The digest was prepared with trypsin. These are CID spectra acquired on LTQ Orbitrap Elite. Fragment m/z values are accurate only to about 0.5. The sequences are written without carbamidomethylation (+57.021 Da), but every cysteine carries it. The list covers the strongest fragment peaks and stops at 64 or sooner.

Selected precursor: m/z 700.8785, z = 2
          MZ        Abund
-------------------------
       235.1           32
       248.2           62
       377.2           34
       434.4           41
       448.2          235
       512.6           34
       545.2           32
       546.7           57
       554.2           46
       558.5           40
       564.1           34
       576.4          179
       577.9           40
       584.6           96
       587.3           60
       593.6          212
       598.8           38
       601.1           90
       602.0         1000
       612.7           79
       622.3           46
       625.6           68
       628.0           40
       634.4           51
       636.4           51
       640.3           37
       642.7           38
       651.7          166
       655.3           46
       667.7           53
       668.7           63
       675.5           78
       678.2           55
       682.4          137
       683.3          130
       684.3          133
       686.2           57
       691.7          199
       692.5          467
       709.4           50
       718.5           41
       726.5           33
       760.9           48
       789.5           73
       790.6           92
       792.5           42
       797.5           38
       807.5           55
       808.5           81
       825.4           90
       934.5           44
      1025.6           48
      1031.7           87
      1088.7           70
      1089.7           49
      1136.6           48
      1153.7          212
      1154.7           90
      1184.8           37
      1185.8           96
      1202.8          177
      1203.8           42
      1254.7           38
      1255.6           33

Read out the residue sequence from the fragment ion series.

Charge 2+ and m/z 700.8785 put the neutral mass of the precursor at 1399.742 Da.

From the C-terminus, the y series, with water plus one proton (19.018) as its origin:
y2 248.2: +229.2 = a gap that may be D + N, or K/Q + T (this step gives no order)
y3 377.2: +129.0 = E
y4 448.2: +71.0 = A
y5 576.4: +128.2 = K/Q
y6 675.5: +99.1 = V
y7 789.5: +114.0 = N
y9 1031.7: +242.2 = a gap that may be E + L/I, or K/Q + N (this step gives no order)
y10 1088.7: +57.0 = G
y11 1202.8: +114.1 = N
End of the y ladder to MH+: 197.9 = a gap that may be P + T, or V + V (this step gives no order)

b ions read from the N-terminal end; the starting point is a proton (1.007):
b? 726.5: +725.5 = an unresolved gap
b? 825.4: +98.9 = V
b? 1153.7: +328.3 = an unresolved gap
b? 1254.7: +101.0 = T
What remains between the final b ion and the whole peptide (MH+, less water)? 128.0 = K/Q

That gives [197.9]NG[242.2]NV(K/Q)AET(K/Q); these steps do not settle the rest.

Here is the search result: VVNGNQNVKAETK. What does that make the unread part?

197.9: VV, 198.137 by calculation
242.2: NQ, 242.102 by calculation
Whole peptide: calculated 1399.742 Da, measured 1399.742.

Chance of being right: 99%
Fragment annotation:
* 248.2 = y2
* 377.2 = y3
* 448.2 = y4
* 576.4 = y5
* 675.5 = y6
* 789.5 = y7
* 1031.7 = y9
* 1088.7 = y10
* 1202.8 = y11
* 602.0 = y11(2+)
* 651.7 = y12(2+)
* 726.5 = b7
* 825.4 = b8
* 1153.7 = b11
* 1254.7 = b12
* 558.5 = y5-18
* 1184.8 = y11-18
* 1185.8 = y11-17
* 709.4 = b7-17
* 807.5 = b8-18
* 808.5 = b8-17
* 1136.6 = b11-17
* 797.5 = a8
* 1089.7 = y10 13C
* 1154.7 = b11 13C
* 1203.8 = y11 13C
* 1255.6 = b12 13C